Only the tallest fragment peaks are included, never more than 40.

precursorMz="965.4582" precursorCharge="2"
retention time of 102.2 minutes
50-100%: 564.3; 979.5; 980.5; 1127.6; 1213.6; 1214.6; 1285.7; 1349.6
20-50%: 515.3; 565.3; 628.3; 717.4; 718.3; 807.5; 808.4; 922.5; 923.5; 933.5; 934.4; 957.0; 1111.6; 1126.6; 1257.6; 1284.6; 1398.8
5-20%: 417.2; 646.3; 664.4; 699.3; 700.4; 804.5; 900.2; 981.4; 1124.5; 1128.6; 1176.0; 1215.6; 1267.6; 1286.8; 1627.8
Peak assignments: 417.2 = y3, 564.3 = y4, 807.5 = y7, 922.5 = y8, 979.5 = y9, 1126.6 = y10, 1213.6 = y11, 1284.6 = y12, 646.3 = b7, 717.4 = b8, 804.5 = b9, 1267.6 = b14, 515.3 = b6-18, 628.3 = b7-18, 933.5 = b10-18, 699.3 = b8-18 or y13^2+
Sequence: SASSEALASFGDGSVFIER (near certain, 99%)
Calculated mass: 1928.9116 Da
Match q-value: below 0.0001
Neutral mass: 1928.902 Da

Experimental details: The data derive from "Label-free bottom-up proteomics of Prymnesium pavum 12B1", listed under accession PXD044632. The specimen is from Prymnesium parvum. Proteins were digested with trypsin. For these measurements the instrument was Orbitrap Fusion and fragmentation was done by CID. Fragment masses are of low resolution, good to about 0.5 m/z.